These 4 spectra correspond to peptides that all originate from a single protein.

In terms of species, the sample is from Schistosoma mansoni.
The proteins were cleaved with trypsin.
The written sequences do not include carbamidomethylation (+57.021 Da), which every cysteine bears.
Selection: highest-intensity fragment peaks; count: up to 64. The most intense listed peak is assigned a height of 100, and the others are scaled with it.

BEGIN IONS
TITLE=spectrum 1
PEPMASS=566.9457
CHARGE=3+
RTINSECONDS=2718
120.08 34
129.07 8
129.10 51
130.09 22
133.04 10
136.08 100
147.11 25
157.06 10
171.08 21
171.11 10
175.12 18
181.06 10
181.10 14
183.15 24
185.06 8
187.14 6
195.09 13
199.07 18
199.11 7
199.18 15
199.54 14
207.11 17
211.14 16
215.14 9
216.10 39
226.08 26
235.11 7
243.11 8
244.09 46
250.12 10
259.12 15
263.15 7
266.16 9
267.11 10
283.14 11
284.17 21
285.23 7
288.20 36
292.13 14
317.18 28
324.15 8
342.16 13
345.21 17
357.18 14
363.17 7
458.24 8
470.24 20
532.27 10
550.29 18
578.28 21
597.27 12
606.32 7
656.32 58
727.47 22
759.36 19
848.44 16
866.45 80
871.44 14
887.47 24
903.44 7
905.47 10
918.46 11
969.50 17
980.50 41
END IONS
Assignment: NEIAYQNPLWGEHK
How sure: confident, 99%
Annotation: 147.11 = y1 +K | 284.17 = y2 +H | 207.11 = y3^2 +E | 470.24 = y4 +G | 656.32 = y5 +W | 866.45 = y7 +PL | 980.50 = y8 +N | 244.09 = b2 +NE | 357.18 = b3 +I | 129.10 = y1-18 | 130.09 = y1-17 | 266.16 = y2-18 | 848.44 = y7-18 | 226.08 = b2-18 | 216.10 = a2 | 183.15 = int PL-28 | 211.14 = int PL | 235.11 = int AY | 243.11 = int QN | 267.11 = int EH | 292.13 = int YQ | 363.17 = int AYQ | 136.08 = immonium Y

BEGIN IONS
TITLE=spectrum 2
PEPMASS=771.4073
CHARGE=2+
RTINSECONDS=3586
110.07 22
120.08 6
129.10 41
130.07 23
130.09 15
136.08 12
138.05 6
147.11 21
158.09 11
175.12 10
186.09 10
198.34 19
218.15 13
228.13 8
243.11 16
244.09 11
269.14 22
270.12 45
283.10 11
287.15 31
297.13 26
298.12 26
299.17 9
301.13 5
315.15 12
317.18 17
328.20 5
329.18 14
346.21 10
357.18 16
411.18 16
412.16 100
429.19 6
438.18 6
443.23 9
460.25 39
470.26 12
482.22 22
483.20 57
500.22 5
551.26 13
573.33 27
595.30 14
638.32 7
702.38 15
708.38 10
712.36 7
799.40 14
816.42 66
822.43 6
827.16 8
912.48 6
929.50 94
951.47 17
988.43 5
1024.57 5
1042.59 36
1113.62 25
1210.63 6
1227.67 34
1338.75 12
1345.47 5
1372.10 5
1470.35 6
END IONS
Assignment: QWNALLNEINQAK
How sure: confident, 99%
Annotation: 147.11 = y1 +K | 218.15 = y2 +A | 346.21 = y3 +Q | 460.25 = y4 +N | 573.33 = y5 +I | 702.38 = y6 +E | 816.42 = y7 +N | 929.50 = y8 +L | 1042.59 = y9 +L | 1113.62 = y10 +A | 1227.67 = y11 +N | 315.15 = b2 +QW | 429.19 = b3 +N | 500.22 = b4 +A | 129.10 = y1-18 | 130.09 = y1-17 | 328.20 = y3-18 | 329.18 = y3-17 | 443.23 = y4-17 | 799.40 = y7-17 | 912.48 = y8-17 | 1024.57 = y9-18 | 1210.63 = y11-17 | 297.13 = b2-18 | 298.12 = b2-17 | 411.18 = b3-18 | 412.16 = b3-17 | 482.22 = b4-18 | 483.20 = b4-17 | 595.30 = b5-18 | 708.38 = b6-18 | 822.43 = b7-18 | 951.47 = b8-18 | 287.15 = a2 | 158.09 = int NA-28 | 186.09 = int NA | 228.13 = int LN | 243.11 = int NQ | 244.09 = int NE | 299.17 = int NAL | 301.13 = int WN | 357.18 = int LNE | 470.26 = int LLNE

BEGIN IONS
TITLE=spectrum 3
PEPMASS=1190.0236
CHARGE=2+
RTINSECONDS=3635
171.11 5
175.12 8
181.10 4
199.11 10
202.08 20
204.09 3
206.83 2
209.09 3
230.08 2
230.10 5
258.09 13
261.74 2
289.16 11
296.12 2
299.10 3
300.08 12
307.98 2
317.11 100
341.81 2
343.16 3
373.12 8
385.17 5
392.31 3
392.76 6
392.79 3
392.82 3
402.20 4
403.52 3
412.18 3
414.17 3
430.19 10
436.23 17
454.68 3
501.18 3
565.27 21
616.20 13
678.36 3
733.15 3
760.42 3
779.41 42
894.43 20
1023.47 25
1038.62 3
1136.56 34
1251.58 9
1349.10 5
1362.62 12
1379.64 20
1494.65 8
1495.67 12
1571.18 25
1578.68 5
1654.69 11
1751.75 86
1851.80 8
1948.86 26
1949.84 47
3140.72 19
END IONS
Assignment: SNDLPTPCDQDIEDTIEFNR
How sure: confident, 99%
Annotation: 175.12 = y1 +R | 289.16 = y2 +N | 436.23 = y3 +F | 565.27 = y4 +E | 678.36 = y5 +I | 779.41 = y6 +T | 894.43 = y7 +D | 1023.47 = y8 +E | 1136.56 = y9 +I | 1251.58 = y10 +D | 1379.64 = y11 +Q | 1654.69 = y13 +CD | 1751.75 = y14 +P | 1949.84 = y16 +PT | 202.08 = b2 +SN | 317.11 = b3 +D | 430.19 = b4 +L | 1362.62 = y11-17 | 299.10 = b3-18 | 300.08 = b3-17 | 412.18 = b4-18 | 402.20 = a4 | 171.11 = int PT-28 | 181.10 = int PT-18 | 199.11 = int PT | 230.08 = int ND | 230.10 = int PC-28 | 258.09 = int PC | 343.16 = int NDL | 373.12 = int PCD | 501.18 = int PCDQ | 616.20 = int PCDQD

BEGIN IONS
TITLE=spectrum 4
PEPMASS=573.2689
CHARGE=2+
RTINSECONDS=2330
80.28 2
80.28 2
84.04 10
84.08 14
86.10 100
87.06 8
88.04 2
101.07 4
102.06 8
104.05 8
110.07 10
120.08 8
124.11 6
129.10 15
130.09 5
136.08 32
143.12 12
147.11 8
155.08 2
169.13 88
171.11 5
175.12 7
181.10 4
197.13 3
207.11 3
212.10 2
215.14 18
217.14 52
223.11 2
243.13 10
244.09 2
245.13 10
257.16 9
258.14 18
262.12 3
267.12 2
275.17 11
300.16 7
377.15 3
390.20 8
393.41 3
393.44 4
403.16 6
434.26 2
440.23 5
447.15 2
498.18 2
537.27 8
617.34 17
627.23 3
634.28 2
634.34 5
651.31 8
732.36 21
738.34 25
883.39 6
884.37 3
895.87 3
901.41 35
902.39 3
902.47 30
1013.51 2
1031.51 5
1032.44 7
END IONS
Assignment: LMYSNFDQK
How sure: confident, 99%
Annotation: 147.11 = y1 +K | 275.17 = y2 +Q | 390.20 = y3 +D | 537.27 = y4 +F | 651.31 = y5 +N | 738.34 = y6 +S | 901.41 = y7 +Y | 1032.44 = y8 +M | 245.13 = b2 +LM | 129.10 = y1-18 | 130.09 = y1-17 | 257.16 = y2-18 | 258.14 = y2-17 | 634.28 = y5-17 | 883.39 = y7-18 | 884.37 = y7-17 | 217.14 = a2 | 244.09 = int DQ | 262.12 = int NF | 377.15 = int NFD | 84.04 = immonium Q-17 | 84.08 = immonium K-17 | 86.10 = immonium L/I | 87.06 = immonium N | 88.04 = immonium D | 101.07 = immonium Q | 104.05 = immonium M | 120.08 = immonium F | 136.08 = immonium Y

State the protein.
Neuroendocrine protein 7B2 (A0A3Q0KHK1).

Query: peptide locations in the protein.
QWNALLNEINQAK (84-96), LMYSNFDQK (110-118), NEIAYQNPLWGEHK (146-159), SNDLPTPCDQDIEDTIEFNR (222-241).

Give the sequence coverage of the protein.
56 of 342 residues covered (16%).